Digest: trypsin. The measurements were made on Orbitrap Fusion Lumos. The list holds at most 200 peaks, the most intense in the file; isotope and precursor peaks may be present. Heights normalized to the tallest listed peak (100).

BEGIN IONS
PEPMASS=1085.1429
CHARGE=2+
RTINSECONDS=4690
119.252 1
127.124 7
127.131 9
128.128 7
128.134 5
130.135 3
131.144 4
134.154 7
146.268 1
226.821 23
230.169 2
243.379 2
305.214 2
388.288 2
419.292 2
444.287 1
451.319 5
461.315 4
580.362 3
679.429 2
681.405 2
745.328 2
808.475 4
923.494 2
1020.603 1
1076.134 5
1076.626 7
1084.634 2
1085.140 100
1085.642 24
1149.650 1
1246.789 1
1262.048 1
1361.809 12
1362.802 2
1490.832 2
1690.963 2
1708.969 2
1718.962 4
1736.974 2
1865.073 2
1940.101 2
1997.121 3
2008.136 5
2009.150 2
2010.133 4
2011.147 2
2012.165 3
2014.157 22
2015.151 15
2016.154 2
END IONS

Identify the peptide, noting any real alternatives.
(+304.21)-RPYSVILLDEVEK(+304.21)
Probability correct: 99%

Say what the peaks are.
451.32 -> y1; 580.36 -> y2; 679.43 -> y3; 923.49 -> y5; 1149.65 -> y7; 1708.97 -> y12; 461.32 -> b1; 808.48 -> b4; 1020.60 -> b6; 1246.79 -> b8; 1361.81 -> b9; 681.41 -> b9++; 1490.83 -> b10; 1718.96 -> b12; 1690.96 -> y12-H2O; 1076.13 -> precursor-H2O++; 1085.14 -> precursor++; 305.21 -> whole tag; 127.12 -> tag reporter; 127.13 -> tag reporter; 128.13 -> tag reporter; 128.13 -> tag reporter; 130.14 -> tag reporter; 131.14 -> tag reporter; 134.15 -> tag reporter; 1085.64 -> precursor++ isotope; 1362.80 -> b9 isotope

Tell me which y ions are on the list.
y1, y2, y3, y5, y7 and y12.

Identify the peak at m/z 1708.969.
m/z 1708.969 is assigned as y12, that is, the last 12 residues (PYSVILLDEVEK), charge 1+.